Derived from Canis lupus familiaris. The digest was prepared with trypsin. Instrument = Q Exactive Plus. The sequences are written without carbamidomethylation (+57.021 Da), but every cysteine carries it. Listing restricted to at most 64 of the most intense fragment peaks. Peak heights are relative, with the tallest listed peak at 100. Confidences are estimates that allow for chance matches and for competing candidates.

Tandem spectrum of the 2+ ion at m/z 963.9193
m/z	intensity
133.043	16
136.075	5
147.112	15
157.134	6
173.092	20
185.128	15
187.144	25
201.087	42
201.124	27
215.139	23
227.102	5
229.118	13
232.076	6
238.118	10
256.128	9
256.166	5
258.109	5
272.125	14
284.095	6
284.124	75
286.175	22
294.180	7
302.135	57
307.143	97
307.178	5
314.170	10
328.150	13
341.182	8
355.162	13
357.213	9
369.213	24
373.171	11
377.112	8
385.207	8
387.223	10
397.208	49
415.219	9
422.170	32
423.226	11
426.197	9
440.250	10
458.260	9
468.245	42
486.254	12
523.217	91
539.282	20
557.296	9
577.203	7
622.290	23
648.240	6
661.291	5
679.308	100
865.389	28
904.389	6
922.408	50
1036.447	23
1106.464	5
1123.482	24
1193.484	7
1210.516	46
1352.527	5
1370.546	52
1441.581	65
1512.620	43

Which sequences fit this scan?
EATLAACSSNGWGVTDCK
Assignment confidence: 99%
Other contenders: nothing close

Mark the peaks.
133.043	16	Imm-C(cam)
136.075	5	?
147.112	15	y1
157.134	6	int LA-CO
173.092	20	a2
185.128	15	int LA
187.144	25	int TL-CO
201.087	42	b2
201.124	27	int VT
215.139	23	int TL
227.102	5	?
229.118	13	?
232.076	6	int AC
238.118	10	?
256.128	9	?
256.166	5	int LAA
258.109	5	?
272.125	14	?
284.095	6	?
284.124	75	b3-H2O
286.175	22	int ATL
294.180	7	?
302.135	57	b3
307.143	97	y2
307.178	5	?
314.170	10	?
328.150	13	?
341.182	8	?
355.162	13	?
357.213	9	int ATLA
369.213	24	?
373.171	11	int GVTD
377.112	8	int TDC
385.207	8	?
387.223	10	a4
397.208	49	b4-H2O
415.219	9	b4
422.170	32	y3
423.226	11	?
426.197	9	?
440.250	10	?
458.260	9	a5
468.245	42	b5-H2O
486.254	12	b5
523.217	91	y4
539.282	20	b6-H2O
557.296	9	b6
577.203	7	?
622.290	23	y5
648.240	6	?
661.291	5	y6-H2O
679.308	100	y6
865.389	28	y7
904.389	6	y8-H2O
922.408	50	y8
1036.447	23	y9
1106.464	5	y10-NH3
1123.482	24	y10
1193.484	7	y11-NH3
1210.516	46	y11
1352.527	5	y12-H2O
1370.546	52	y12
1441.581	65	y13
1512.620	43	y14

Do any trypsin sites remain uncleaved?
Zero.

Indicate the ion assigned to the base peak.
m/z: 679.308 | Ion: y6 | Description: the last 6 residues (GVTDCK), charge 1+

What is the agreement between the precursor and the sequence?
Error in ppm: -0.4 (calculated m/z 963.9197).